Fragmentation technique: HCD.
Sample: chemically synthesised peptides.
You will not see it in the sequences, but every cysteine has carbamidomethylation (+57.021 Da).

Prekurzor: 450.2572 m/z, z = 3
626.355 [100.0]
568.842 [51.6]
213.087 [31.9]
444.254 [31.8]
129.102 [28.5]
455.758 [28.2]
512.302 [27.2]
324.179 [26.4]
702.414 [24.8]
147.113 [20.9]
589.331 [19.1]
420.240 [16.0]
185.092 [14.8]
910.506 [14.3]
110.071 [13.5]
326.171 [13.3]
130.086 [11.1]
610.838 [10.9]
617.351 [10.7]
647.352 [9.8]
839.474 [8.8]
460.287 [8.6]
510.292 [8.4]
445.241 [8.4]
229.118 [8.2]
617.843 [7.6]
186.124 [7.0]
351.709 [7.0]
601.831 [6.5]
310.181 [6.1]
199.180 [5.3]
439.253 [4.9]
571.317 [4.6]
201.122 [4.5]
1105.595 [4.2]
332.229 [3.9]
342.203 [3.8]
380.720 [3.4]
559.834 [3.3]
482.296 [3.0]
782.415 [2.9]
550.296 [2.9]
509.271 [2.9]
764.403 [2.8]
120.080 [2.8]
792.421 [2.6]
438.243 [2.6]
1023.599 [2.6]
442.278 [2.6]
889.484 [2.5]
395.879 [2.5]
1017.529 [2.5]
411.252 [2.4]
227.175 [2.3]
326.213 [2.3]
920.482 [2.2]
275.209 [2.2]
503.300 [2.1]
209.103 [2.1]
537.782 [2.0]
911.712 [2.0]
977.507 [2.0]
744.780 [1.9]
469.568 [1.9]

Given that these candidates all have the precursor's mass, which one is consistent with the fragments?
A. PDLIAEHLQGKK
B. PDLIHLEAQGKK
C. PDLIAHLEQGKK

Option C, PDLIAHLEQGKK. For the b and y ions, the match counts are 22 for A, 19 for B and 28 for C.

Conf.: very strong, 99%
Identified fragments: 147.11 (y1); 275.21 (y2); 332.23 (y3); 460.29 (y4); 589.33 (y5); 702.41 (y6); 351.71 (y6^2); 839.47 (y7); 420.24 (y7^2); 910.51 (y8); 455.76 (y8^2); 1023.60 (y9); 512.30 (y9^2); 568.84 (y10^2); 626.36 (y11^2); 213.09 (b2); 326.17 (b3); 439.25 (b4); 510.29 (b5); 647.35 (b6); 324.18 (b6^2); 380.72 (b7^2); 889.48 (b8); 445.24 (b8^2); 1017.53 (b9); 509.27 (b9^2); 537.78 (b10^2); 601.83 (b11^2); 129.10 (y1-H2O); 130.09 (y1-NH3); 442.28 (y4-H2O); 571.32 (y5-H2O); 503.30 (y9-H2O^2); 559.83 (y10-H2O^2); 617.35 (y11-H2O^2); 617.84 (y11-NH3^2); 185.09 (a2); 482.30 (a5); 444.25 (p-H2O^3); 186.12 (internal GK); 199.18 (internal LI-CO); 201.12 (internal DL-CO); 209.10 (internal AH); 227.18 (internal LI); 229.12 (internal DL); 342.20 (internal DLI); 110.07 (Imm-H)